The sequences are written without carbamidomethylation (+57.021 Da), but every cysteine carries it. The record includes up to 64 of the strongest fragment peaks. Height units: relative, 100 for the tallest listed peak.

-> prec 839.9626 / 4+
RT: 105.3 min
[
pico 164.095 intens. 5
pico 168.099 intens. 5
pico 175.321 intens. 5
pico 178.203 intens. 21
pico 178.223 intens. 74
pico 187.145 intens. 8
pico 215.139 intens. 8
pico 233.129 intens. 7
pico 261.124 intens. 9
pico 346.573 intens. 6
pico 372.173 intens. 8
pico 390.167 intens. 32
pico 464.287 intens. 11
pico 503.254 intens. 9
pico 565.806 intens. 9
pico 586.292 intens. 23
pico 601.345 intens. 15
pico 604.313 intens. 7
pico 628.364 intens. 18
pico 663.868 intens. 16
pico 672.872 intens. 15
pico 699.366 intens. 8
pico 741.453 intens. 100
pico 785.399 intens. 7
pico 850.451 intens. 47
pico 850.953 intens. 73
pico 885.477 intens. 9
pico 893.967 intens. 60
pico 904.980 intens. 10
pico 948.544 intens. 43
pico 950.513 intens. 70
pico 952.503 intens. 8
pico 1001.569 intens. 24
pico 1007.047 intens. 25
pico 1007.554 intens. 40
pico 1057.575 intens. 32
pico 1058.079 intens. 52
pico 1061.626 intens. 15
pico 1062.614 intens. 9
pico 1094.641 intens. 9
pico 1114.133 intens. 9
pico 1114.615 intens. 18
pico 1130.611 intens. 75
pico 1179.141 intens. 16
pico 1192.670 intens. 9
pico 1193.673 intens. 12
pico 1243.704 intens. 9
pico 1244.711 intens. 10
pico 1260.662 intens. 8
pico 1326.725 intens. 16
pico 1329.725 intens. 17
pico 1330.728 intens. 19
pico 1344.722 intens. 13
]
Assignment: KGELSIIPYEITLLSPCLHMLPHLHFGLK
Assignment confidence: 99%
Mods: only the fixed ones; Molecular formula: C157H250N38O39S2; Matched intensity: 77%; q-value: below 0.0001; From protein: Lysine--tRNA ligase (KARS1, Q15046); Residues: 193-221; Organism: Homo sapiens; Residues the ladder does not order: K1-I6, P8-Y9, P16-L18, P22-L24, F26-K29
Peak annotations: 741.453 [b7] | 1130.611 [b10] | 850.953 [y14^2 13C] | 950.513 [y16^2] | 893.967 [y15^2] | 1058.079 [y18^2 13C] | 850.451 [y14^2] | 948.544 [y8] | 1007.554 [y17^2 13C] | 1057.575 [y18^2] | 390.167 [int PYE] | 1007.047 [y17^2] | 1001.569 [b9] | 1330.728 [y11 13C] | 628.364 [b6] | 1329.725 [y11] | 1326.725 [b12-H2O] | 663.868 [b12-H2O^2] | 601.345 [y5] | 672.872 [b12^2] | 1061.626 [y9] | 1193.673 [y10 13C] | 464.287 [y4] | 1244.711 [b11 13C] | 1192.670 [y10] | 1243.704 [b11] | 565.806 [b10^2] | 261.124 [int PY] | 503.254 [int IPYE] | 187.145 [int IT-CO] | 215.139 [int IT] | 233.129 [int PY-CO]

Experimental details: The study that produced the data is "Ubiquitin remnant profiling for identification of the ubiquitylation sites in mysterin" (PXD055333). Organism of origin: Homo sapiens. Conditions of this sample: strain: HEK293T; material: cells; genotype: mysterin RING finger and RZ finger mutant (H4014N/H4509A) overexpression; extract: K-ε-GG ubiquitin remnant peptide enrichment. The protein sample was treated with trypsin for digestion. Mass spectrometer: Orbitrap Fusion Lumos. Fragmentation method: HCD.